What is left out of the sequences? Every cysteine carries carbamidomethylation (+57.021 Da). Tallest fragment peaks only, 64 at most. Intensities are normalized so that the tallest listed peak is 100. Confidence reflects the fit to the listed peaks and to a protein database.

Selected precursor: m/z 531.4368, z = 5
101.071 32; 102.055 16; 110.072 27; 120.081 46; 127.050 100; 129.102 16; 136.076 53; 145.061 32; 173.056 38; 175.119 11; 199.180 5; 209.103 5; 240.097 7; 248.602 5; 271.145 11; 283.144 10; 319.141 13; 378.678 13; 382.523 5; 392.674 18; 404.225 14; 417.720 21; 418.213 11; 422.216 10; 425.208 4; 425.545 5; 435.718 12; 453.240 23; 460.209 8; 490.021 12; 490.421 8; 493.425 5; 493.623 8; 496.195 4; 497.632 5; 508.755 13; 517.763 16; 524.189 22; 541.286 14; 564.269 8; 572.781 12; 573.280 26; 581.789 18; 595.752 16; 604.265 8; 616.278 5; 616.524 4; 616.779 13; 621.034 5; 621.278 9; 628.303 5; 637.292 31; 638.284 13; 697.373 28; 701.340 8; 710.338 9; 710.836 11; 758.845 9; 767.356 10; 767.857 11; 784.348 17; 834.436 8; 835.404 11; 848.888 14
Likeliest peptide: GDPECHLFYNEQQEAHGVHTQR picked at isotope +1
Reliability: 0.65
Could also be: GDPECHLFYN[Deamidated]EQQEAHGVHTQR - 0.10
Observed mass: 2652.148 Da (M+1 peak)
Fragment annotation (best match):
175.12  y1
404.23  y3
541.29  y4
271.15  y4++
697.37  y6
834.44  y7
417.72  y7++
453.24  y8++
517.76  y9++
581.79  y10++
710.34  y12++
767.36  y13++
848.89  y14++
173.06  b2
508.76  y9-H2O++
572.78  y10-H2O++
573.28  y10-NH3++
701.34  y12-H2O++
758.85  y13-NH3++
145.06  a2
209.10  int AH
524.19  int PECH
784.35  int PECHLF
101.07  imm. Q
102.06  imm. E
110.07  imm. H
120.08  imm. F
136.08  imm. Y
710.84  y12++ 13C
767.86  y13++ 13C

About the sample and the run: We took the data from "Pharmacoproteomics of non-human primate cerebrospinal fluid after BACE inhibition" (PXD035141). The sample was sourced from Macaca mulatta. Pharmacoproteomics of rhesus macaque cerebrospinal fluid after a single oral dose of the BACE inhibitor MBI-4 or vehicle, to find in vivo BACE1 substrates. CSF was sampled before dosing and at 12 and 24 h after dosing, with three animals per dose level. Recorded for this sample: material: cerebrospinal fluid. Proteins were digested with trypsin. How were the spectra acquired? On Q Exactive, using HCD.